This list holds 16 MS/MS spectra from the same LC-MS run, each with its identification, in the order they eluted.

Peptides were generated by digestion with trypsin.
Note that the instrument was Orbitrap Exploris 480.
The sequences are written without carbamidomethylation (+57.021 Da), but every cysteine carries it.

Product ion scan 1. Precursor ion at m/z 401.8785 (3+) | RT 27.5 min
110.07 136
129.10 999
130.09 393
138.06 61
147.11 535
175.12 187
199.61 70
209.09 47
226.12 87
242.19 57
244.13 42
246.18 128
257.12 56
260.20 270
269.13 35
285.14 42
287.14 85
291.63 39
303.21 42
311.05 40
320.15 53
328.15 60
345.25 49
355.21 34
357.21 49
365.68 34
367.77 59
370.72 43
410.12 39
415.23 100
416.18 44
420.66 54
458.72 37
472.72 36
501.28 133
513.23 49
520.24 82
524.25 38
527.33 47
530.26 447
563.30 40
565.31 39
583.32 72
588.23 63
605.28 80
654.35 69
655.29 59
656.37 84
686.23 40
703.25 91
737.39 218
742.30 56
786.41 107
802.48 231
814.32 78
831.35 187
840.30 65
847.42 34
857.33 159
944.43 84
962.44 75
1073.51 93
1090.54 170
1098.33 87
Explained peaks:
- 129.10: y1-H2O
- 130.09: y1-NH3
- 147.11: y1
- 242.19: b2
- 260.20: y2
- 357.21: b3
- 472.72: b8++
- 605.28: y5
- 847.42: y7
- 944.43: b8
- 962.44: y8
- 1073.51: y9-NH3
- 1090.54: y9
Interpretation: IKDNKDDDIK, confident
Order taken from the database: N4-K5

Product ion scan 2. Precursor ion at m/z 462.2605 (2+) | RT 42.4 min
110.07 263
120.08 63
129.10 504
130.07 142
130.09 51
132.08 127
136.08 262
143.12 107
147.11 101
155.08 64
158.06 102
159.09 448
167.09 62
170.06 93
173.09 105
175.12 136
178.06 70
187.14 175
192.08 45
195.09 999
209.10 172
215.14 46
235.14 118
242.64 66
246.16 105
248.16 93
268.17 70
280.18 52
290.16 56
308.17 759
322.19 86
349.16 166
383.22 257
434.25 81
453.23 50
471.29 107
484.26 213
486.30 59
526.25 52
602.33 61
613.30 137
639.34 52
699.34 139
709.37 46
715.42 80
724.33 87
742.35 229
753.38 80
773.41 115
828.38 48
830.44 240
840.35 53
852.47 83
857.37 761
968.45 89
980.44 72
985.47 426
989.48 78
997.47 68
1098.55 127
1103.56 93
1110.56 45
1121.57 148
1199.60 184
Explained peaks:
- 110.07: Imm-H
- 129.10: y1-H2O
- 130.09: y1-NH3
- 147.11: y1
- 209.10: b2
- 322.19: b3
- 453.23: b4
- 471.29: y4
- 602.33: y5
- 715.42: y6
- 852.47: y7
Interpretation: AHLMPINK, probable
Order taken from the database: P5-N7

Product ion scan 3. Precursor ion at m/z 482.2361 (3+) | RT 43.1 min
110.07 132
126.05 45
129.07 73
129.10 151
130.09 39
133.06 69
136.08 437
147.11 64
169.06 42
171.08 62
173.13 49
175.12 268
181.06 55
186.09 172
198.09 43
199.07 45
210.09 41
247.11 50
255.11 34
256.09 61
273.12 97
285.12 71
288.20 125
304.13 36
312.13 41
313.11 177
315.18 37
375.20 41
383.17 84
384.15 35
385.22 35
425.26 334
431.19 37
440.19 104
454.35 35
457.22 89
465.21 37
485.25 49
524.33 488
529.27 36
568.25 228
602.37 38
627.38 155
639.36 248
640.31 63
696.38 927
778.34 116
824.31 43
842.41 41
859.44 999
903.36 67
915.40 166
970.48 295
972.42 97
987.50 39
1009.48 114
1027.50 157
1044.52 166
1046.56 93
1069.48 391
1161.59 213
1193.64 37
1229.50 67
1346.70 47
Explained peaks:
- 110.07: Imm-H
- 129.07: int GA
- 136.08: Imm-Y
- 175.12: y1
- 186.09: int GQ
- 198.09: b2-H2O
- 199.07: b2-NH3
- 255.11: b3-H2O
- 256.09: b3-NH3
- 273.12: b3
- 288.20: y2
- 312.13: b4-H2O
- 313.11: b4-NH3
- 383.17: b5-H2O
- 384.15: b5-NH3
- 425.26: y3
- 440.19: b6-H2O
- 485.25: y8-H2O++
- 524.33: y4
- 568.25: b7-H2O
- 639.36: y5
- 696.38: y6
- 842.41: y7-NH3
- 859.44: y7
- 903.36: b10-H2O
- 970.48: y8-NH3
- 987.50: y8
- 1027.50: y9-NH3
- 1044.52: y9
Interpretation: QSGGAGQYGDVHIR, confident
Order taken from the database: Q1-G3, G4-A5

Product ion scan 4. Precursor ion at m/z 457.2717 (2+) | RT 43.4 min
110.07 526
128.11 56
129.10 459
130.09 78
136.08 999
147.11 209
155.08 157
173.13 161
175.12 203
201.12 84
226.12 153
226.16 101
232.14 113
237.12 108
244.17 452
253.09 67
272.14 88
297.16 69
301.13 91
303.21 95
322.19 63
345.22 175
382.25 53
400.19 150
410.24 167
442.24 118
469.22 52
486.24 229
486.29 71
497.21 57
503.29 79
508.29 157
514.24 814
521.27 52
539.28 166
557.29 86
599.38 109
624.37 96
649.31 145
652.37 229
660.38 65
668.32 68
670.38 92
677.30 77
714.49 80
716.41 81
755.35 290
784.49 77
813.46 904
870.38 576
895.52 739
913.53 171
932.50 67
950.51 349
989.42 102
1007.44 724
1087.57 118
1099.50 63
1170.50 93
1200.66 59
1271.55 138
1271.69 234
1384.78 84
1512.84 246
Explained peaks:
- 129.10: y1-H2O
- 130.09: y1-NH3
- 147.11: y1
- 226.16: y2-H2O
- 244.17: y2
- 297.16: b3-H2O
- 410.24: b4-H2O
- 486.29: y4
- 539.28: b5-H2O
- 557.29: b5
- 599.38: y5
- 652.37: b6-H2O
- 670.38: b6
- 784.49: y7
- 913.53: p
Interpretation: EGKIEIPK, probable
Order taken from the database: G2-K3
Further peaks fit a co-eluting peptide: RDQNYPGAIAIHHPNVAEKR (5+), giving y1 175.12, b2 272.14, y2 303.21, b3 400.19, y4 503.29, b4 514.24, b5 677.30, y6 716.41, y7 813.46, y8 950.51, y9 1087.57, y10 1200.66, y11 1271.69, y12 1384.78, y14 1512.84

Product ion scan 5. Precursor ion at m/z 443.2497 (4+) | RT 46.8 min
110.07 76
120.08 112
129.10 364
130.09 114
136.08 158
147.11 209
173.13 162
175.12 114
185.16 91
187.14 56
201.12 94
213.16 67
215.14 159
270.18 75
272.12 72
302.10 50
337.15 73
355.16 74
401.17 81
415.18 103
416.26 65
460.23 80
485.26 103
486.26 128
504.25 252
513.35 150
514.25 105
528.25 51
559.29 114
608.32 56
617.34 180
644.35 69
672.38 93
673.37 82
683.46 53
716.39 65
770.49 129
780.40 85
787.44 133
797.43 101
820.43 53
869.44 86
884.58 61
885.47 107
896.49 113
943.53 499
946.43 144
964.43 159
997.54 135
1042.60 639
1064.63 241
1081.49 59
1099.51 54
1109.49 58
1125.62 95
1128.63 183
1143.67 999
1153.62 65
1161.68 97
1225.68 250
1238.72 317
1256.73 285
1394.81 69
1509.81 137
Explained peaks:
- 129.10: y1-H2O
- 130.09: y1-NH3
- 147.11: y1
- 173.13: int TV-CO
- 185.16: int VL-CO
- 201.12: int TV
- 213.16: int VL
- 215.14: a2
- 272.12: int DGV
- 302.10: int EDG
- 401.17: int EDGV
- 415.18: b4
- 486.26: a5
- 514.25: b5
- 716.39: y6
- 820.43: y15-NH3++
- 943.53: y8
- 1042.60: y9
- 1238.72: y11-H2O
- 1256.73: y11
- 1394.81: y13-H2O
Interpretation: IEDGVLTVARPTENKK, probable
Order taken from the database: I1-G4, L6-T7, A9-R10, P11-K15
Further peaks fit a co-eluting peptide: VGLLSGGQR (2+), giving y1 175.12, b3 270.18, y5 504.25, y6 617.34, y8 787.44

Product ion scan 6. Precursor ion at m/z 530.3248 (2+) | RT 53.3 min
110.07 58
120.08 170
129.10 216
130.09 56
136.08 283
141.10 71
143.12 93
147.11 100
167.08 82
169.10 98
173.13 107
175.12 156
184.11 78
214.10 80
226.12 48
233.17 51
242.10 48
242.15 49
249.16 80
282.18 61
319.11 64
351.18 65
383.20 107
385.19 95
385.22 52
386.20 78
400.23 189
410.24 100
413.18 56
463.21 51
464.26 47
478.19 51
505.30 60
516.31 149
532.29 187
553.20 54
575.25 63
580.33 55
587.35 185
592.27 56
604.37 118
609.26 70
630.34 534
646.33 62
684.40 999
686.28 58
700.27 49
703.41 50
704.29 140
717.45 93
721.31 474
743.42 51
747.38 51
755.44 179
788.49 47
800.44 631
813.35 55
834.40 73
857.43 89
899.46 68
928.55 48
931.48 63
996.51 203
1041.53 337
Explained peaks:
- 129.10: y1-H2O
- 130.09: y1-NH3
- 143.12: a2
- 147.11: y1
- 505.30: y5
- 604.37: y6
- 717.45: y7
- 788.49: y8
- 928.55: y10-H2O
Interpretation: LGTAIVITSGK, probable
Order taken from the database: L1-T3, I7-G10
Further peaks fit a co-eluting peptide: DKFSNEIAPALQQK (3+), giving y4 516.31, y5 587.35, b5 592.27, y6 684.40, b6 721.31, y7 755.44, b7 834.40

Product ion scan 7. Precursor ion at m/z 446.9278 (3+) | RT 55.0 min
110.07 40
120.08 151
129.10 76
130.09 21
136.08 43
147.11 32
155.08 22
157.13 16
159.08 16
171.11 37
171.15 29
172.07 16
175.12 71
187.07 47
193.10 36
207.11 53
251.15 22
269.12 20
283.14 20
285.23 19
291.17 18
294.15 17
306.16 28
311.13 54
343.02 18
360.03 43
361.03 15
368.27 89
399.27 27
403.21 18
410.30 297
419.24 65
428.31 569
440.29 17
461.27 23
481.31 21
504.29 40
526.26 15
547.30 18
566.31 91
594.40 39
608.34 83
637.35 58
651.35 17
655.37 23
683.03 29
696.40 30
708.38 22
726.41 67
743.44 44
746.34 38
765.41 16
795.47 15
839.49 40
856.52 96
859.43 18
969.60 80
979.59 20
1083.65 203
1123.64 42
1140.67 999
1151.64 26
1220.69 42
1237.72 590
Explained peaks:
- 155.08: int PG
- 171.11: a2
- 172.07: int GN
- 175.12: y1
- 269.12: int PGN
- 306.16: y2
- 403.21: y3
- 655.37: y5-NH3
- 726.41: y6-NH3
- 743.44: y6
- 839.49: y7-NH3
- 856.52: y7
- 969.60: y8
- 1083.65: y9
- 1123.64: y10-NH3
- 1140.67: y10
- 1220.69: y11-NH3
- 1237.72: y11
Interpretation: TPGNIIAIRPMR, confident
Order taken from the database: A7-R9
Further peaks fit a co-eluting peptide: EGAAFLMR (2+), giving b2 187.07, y3 419.24, y4 566.31, y5 637.35, y7 765.41

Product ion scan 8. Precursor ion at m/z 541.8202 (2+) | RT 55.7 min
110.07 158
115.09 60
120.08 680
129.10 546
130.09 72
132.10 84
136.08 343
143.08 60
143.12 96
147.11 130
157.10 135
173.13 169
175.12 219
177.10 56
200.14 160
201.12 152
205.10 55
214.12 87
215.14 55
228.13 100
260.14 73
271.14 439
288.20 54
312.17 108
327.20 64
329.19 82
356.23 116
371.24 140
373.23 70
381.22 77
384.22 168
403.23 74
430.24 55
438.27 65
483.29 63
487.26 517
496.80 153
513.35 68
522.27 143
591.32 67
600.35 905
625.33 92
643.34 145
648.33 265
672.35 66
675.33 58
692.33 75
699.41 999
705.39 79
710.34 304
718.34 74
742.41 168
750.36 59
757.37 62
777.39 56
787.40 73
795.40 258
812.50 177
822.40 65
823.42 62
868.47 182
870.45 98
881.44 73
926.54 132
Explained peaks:
- 129.10: a2
- 157.10: b2
- 175.12: y1
- 200.14: int NI-CO
- 214.12: int VN
- 228.13: int NI
- 271.14: b3
- 312.17: y3-NH3
- 327.20: int VNI
- 329.19: y3
- 356.23: a4
- 384.22: b4
- 430.24: y4
- 483.29: b5
- 487.26: y5
- 600.35: y6
- 699.41: y7
- 812.50: y8
- 926.54: y9
Interpretation: GVNIVIGTPGR, confident
Order taken from the database: G1-V2, P9-G10

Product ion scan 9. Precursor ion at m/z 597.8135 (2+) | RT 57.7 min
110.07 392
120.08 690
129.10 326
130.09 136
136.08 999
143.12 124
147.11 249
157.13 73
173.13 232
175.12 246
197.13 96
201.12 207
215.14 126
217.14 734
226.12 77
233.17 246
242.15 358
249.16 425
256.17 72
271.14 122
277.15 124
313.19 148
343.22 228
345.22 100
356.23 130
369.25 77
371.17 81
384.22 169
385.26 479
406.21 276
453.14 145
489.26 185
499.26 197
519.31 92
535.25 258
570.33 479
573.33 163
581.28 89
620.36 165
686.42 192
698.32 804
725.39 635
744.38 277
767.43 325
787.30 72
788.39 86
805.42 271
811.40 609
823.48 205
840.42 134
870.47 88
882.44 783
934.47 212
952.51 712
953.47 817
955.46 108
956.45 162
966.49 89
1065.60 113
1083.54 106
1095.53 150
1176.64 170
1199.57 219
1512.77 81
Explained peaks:
- 129.10: y1-H2O
- 130.09: y1-NH3
- 136.08: Imm-Y
- 147.11: y1
- 242.15: b3
- 256.17: int IAA
- 313.19: b4
- 356.23: a5
- 369.25: int IAAI
- 384.22: b5
- 406.21: y3
- 453.14: int YEC
- 535.25: y4
- 698.32: y5
- 811.40: y6
- 882.44: y7
- 953.47: y8
Interpretation: AGIAAIYECVK, confident
Order taken from the database: A1-I3, C9-V10

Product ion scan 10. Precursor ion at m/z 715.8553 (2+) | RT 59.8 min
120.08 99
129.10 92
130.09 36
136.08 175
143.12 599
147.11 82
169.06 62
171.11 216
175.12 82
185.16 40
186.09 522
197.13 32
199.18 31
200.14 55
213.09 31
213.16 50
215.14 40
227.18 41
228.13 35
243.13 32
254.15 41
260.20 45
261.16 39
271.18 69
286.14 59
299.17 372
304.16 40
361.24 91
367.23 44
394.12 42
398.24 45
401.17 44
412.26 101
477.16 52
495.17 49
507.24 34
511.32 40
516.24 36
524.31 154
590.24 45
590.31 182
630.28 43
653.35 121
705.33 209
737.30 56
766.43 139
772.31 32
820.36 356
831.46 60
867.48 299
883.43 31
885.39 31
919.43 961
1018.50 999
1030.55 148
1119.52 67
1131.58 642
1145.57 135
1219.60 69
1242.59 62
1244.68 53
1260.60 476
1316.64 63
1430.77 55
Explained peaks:
- 129.10: y1-H2O
- 130.09: y1-NH3
- 136.08: Imm-Y
- 143.12: a2
- 147.11: y1
- 171.11: b2
- 260.20: y2
- 286.14: b3
- 361.24: y3
- 394.12: int DDY
- 401.17: b4
- 495.17: int DDYT
- 507.24: int YTLE
- 524.31: y4
- 653.35: y5
- 766.43: y6
- 867.48: y7
- 1030.55: y8
- 1145.57: y9
- 1242.59: y10-H2O
- 1260.60: y10
Interpretation: AVDDYTLEYTLK, confident
Order taken from the database: A1-V2
Further peaks fit a co-eluting peptide: ANILVVDDQMGVR (2+), giving y1 175.12, b2 186.09, b3 299.17, b4 412.26, b5 511.32, y5 590.31, y6 705.33, y7 820.36, y8 919.43, y9 1018.50, y10 1131.58

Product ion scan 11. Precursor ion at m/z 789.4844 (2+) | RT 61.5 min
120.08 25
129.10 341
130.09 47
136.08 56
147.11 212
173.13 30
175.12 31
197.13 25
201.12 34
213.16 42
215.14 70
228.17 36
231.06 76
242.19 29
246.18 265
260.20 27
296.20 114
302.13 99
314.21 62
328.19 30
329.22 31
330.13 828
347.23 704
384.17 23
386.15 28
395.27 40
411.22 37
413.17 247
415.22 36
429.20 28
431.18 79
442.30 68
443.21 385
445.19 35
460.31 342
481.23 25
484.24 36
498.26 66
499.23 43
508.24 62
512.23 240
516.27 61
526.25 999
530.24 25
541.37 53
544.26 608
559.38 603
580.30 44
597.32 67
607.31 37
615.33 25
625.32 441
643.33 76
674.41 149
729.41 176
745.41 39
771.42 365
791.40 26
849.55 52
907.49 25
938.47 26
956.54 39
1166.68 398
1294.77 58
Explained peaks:
- 129.10: y1-H2O
- 130.09: y1-NH3
- 147.11: y1
- 242.19: y2-H2O
- 260.20: y2
- 395.27: b4-NH3
- 615.33: y6-NH3
- 729.41: y7
- 849.55: b8
- 956.54: y9
- 1166.68: y11
- 1294.77: y12
Interpretation: IGLKPINIPSGVEIK, probable
Order taken from the database: I1-L3, P5-I6, N7-I8, P9-E13

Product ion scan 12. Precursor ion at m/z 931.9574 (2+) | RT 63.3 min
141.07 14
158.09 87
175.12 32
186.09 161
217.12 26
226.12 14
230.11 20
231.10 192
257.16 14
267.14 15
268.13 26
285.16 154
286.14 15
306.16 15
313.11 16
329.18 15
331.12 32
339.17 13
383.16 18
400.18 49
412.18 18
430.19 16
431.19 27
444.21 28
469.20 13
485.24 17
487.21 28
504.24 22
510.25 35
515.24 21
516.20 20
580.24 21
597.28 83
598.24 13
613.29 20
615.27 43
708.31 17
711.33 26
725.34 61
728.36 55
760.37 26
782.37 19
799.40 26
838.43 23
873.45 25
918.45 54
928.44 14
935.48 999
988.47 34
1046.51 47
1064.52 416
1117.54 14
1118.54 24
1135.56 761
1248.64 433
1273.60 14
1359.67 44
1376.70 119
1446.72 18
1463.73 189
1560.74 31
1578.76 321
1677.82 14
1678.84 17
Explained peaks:
- 158.09: a2
- 175.12: y1
- 186.09: b2
- 257.16: a3
- 267.14: b3-H2O
- 268.13: b3-NH3
- 285.16: b3
- 286.14: int AVD
- 306.16: y2
- 313.11: int DSQ-H2O
- 329.18: int SQL
- 331.12: int DSQ
- 383.16: b4-NH3
- 400.18: b4
- 430.19: int VDSQ
- 444.21: int DSQL
- 469.20: b5-H2O
- 487.21: b5
- 510.25: y4
- 597.28: y5
- 598.24: b6-NH3
- 615.27: b6
- 708.31: y6-NH3
- 711.33: b7-NH3
- 725.34: y6
- 728.36: b7
- 782.37: b8-NH3
- 799.40: b8
- 838.43: y7
- 918.45: y8-NH3
- 928.44: b9
- 935.48: y8
- 1046.51: y9-H2O
- 1064.52: y9
- 1117.54: y10-H2O
- 1118.54: y10-NH3
- 1135.56: y10
- 1248.64: y11
- 1359.67: y12-NH3
- 1376.70: y12
- 1463.73: y13
- 1560.74: y14-H2O
- 1578.76: y14
- 1677.82: y15
Interpretation: NAVDSQLAEPLQSGFMR, confident
Order taken from the database: N1-A2, G14-F15

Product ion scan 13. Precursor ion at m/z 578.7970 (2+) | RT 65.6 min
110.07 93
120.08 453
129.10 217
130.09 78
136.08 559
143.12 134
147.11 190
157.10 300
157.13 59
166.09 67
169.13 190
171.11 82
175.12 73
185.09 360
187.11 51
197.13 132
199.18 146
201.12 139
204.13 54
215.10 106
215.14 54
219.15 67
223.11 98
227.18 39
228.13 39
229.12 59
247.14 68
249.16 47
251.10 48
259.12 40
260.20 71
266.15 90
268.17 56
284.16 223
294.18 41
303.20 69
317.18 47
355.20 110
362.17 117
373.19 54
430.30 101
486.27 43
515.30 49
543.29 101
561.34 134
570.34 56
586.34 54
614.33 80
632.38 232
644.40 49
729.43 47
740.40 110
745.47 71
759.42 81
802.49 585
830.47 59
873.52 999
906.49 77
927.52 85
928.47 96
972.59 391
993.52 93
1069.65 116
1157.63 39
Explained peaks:
- 120.08: Imm-F
- 129.10: y1-H2O
- 130.09: y1-NH3
- 136.08: Imm-Y
- 147.11: y1
- 187.11: y2-NH3
- 204.13: y2
- 223.11: a2
- 251.10: b2
- 303.20: y3
- 644.40: y6
- 759.42: y7
- 906.49: y8
- 993.52: y9
Interpretation: YSFDLDIVGK, confident
Order taken from the database: L5-I7

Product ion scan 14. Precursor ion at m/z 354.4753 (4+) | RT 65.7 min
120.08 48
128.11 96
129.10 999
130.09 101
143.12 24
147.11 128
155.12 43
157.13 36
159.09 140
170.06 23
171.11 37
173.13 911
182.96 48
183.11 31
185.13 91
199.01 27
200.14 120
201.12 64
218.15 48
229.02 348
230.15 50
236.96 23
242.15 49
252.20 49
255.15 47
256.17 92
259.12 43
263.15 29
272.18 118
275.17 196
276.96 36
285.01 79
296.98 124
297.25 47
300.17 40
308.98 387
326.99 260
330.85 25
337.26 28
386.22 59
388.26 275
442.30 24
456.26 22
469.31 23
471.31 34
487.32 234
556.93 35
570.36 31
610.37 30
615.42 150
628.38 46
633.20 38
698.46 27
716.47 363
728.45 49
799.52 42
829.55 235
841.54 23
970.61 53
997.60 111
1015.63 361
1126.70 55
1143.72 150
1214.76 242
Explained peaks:
- 129.10: y1-H2O
- 130.09: y1-NH3
- 143.12: int LG-CO
- 147.11: y1
- 157.13: int IA-CO
- 159.09: Imm-W
- 171.11: int LG
- 173.13: a2
- 183.11: b2-H2O
- 185.13: int IA
- 200.14: y2-H2O
- 201.12: b2
- 218.15: y2
- 230.15: int TK
- 242.15: int LGA
- 272.18: int WL-CO
- 275.17: y3
- 300.17: int WL
- 386.22: int AKW
- 388.26: y4
- 442.30: int LTKV
- 487.32: y5
- 615.42: y6
- 698.46: y7-H2O
- 716.47: y7
- 829.55: y8
- 1015.63: y9
- 1126.70: y10-NH3
- 1143.72: y10
- 1214.76: y11
Interpretation: SIAKWLTKVLGAK, confident
Order taken from the database: S1-I2

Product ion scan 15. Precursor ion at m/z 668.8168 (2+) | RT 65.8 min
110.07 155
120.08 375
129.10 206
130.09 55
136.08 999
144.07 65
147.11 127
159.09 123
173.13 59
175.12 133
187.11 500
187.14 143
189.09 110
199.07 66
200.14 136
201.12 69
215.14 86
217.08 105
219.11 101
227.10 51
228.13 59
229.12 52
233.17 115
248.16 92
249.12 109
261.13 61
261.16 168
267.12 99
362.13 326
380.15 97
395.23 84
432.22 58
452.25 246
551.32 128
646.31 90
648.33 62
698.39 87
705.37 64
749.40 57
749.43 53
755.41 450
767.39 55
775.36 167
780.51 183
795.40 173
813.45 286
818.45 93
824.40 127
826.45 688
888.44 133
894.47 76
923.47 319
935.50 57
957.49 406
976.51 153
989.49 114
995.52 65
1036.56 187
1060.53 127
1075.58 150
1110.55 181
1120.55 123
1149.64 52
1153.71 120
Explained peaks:
- 120.08: Imm-F
- 129.10: y1-H2O
- 130.09: y1-NH3
- 136.08: Imm-Y
- 147.11: y1
- 189.09: a2
- 199.07: b2-H2O
- 217.08: b2
- 248.16: y2
- 249.12: int FT
- 362.13: b3-H2O
- 380.15: b3
- 395.23: y3
- 452.25: y4
- 551.32: y5
- 698.39: y6
- 755.41: y7
- 826.45: y8
- 957.49: y9
- 1120.55: y10
Interpretation: DTYMAGFVGFTK, confident
Order taken from the database: D1-T2

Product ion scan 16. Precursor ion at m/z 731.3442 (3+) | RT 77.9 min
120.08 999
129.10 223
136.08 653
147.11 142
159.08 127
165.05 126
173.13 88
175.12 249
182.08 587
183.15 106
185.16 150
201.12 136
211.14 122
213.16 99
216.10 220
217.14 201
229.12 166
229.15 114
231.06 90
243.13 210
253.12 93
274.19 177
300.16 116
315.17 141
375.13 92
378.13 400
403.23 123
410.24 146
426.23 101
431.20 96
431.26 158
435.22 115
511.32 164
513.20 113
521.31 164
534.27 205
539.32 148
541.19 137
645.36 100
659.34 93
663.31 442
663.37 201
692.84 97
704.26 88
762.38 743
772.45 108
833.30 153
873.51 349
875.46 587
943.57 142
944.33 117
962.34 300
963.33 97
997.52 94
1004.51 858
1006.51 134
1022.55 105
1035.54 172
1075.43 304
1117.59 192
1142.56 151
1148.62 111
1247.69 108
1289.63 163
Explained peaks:
- 175.12: y1
- 216.10: a2
- 274.19: y2
- 375.13: b3
- 403.23: y3
- 534.27: y4
- 663.31: y5
- 704.26: b6
- 762.38: y6
- 833.30: b7
- 875.46: y7
- 944.33: b8-H2O
- 962.34: b8
- 1004.51: y8
- 1075.43: b9
- 1117.59: y9
Interpretation: QDMVDDEELIELVEMEVR, confident
Order taken from the database: Q1-M3, V4-D6